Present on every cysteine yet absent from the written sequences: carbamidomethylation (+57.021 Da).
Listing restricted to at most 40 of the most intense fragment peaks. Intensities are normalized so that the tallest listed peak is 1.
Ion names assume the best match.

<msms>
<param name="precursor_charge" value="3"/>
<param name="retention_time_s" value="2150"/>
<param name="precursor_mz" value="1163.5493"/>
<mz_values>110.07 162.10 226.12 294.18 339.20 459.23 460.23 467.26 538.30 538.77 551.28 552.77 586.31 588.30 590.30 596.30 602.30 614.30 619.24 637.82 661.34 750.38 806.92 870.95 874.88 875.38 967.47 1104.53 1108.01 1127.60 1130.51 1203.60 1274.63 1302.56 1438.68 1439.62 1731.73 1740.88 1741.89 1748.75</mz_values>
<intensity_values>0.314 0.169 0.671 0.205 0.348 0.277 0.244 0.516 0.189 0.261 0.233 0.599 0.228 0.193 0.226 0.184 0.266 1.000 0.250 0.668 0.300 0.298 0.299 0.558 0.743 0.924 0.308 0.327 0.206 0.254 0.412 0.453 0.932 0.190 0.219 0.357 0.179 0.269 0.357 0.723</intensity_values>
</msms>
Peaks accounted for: 110.07 = immonium H, 226.12 = int. PQ, 294.18 = y2, 339.20 = int. PQL, 459.23 = b6-H2O, 460.23 = int. PGPAH, 467.26 = int. PQLQ, 551.28 = y4, 552.77 = b13++, 586.31 = a7, 596.30 = b7-H2O, 602.30 = b14++, 614.30 = b7, 619.24 = int. PPDHGD, 637.82 = b15++, 750.38 = b17++, 806.92 = b18++, 870.95 = b19++, 874.88 = y14++, 875.38 = y14++ M+1, 967.47 = b12, 1104.53 = b13, 1108.01 = y18++, 1130.51 = y8, 1203.60 = b14, 1274.63 = b15, 1302.56 = y10, 1439.62 = y11, 1731.73 = y14-NH3, 1740.88 = b19, 1741.89 = b19 M+1, 1748.75 = y14
Suggested sequence: PGPGPAHPGGAAHVAPQLQPPDHGDWTYEEQFK
Match confidence: fairly confident, 90%
PTMs: none
Matched intensity: 88%
Organism: Homo sapiens
Neutral mass: 3487.626 Da

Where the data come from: Derived from Homo sapiens. Enzyme: trypsin. Ions fragmented via HCD.